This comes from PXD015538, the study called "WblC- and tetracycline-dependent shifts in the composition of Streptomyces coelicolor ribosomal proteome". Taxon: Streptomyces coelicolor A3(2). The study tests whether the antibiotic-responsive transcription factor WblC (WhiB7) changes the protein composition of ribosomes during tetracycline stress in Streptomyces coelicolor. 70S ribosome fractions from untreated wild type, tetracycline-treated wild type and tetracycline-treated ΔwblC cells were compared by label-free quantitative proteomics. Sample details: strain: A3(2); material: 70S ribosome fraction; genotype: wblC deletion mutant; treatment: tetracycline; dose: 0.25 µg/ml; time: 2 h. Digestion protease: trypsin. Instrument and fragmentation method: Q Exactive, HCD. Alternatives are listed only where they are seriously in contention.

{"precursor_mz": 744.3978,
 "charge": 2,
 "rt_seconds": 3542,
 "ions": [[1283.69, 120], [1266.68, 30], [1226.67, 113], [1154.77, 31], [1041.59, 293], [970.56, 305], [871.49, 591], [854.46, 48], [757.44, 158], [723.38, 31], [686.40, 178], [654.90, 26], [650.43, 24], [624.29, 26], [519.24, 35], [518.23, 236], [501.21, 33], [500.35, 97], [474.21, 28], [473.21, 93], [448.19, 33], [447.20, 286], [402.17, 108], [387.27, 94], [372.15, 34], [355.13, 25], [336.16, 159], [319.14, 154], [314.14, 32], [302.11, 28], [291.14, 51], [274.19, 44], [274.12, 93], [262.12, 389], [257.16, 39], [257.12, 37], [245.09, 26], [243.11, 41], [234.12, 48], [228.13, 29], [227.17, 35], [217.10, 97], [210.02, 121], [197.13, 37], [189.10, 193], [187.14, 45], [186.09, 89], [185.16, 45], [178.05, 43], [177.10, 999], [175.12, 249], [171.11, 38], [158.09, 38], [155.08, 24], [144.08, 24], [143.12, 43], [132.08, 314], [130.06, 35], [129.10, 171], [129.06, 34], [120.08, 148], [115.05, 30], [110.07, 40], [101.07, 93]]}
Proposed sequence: [+57.0215]-FGGQAVNAGEILVR 0.85
Chemical formula: C65H106N20O20 | Monoisotopic mass: 1486.7892 Da | Backbone bonds with an ion: 10 of 13 | Source protein: Large ribosomal subunit protein bL27 (rpmA, Q9L1I1) | Protein positions: 26-39 | Organism: Streptomyces coelicolor | Measured neutral mass: 1486.781 Da | Order taken from the database: N7-E10
Assignments:
m/z 101.07: immonium Q
m/z 120.08: immonium F
m/z 129.06: int AG
m/z 143.12: int AV-CO
m/z 158.09: y1-NH3+
m/z 171.11: int AV
m/z 175.12: y1+
m/z 177.10: a1+
m/z 186.09: int GQ
m/z 227.17: int IL
m/z 234.12: a2+
m/z 243.11: int GGQ
m/z 257.12: int GQA
m/z 257.16: y2-NH3+
m/z 262.12: b2+
m/z 274.19: y2+
m/z 291.14: a3+
m/z 314.14: int GGQA
m/z 319.14: b3+
m/z 372.15: int NAGE
m/z 387.27: y3+
m/z 447.20: b4+
m/z 500.35: y4+
m/z 501.21: b5-NH3+
m/z 518.23: b5+
m/z 854.46: y8-NH3+
m/z 871.49: y8+
m/z 970.56: y9+
m/z 1041.59: y10+
m/z 1226.67: y12+
m/z 1283.69: y13+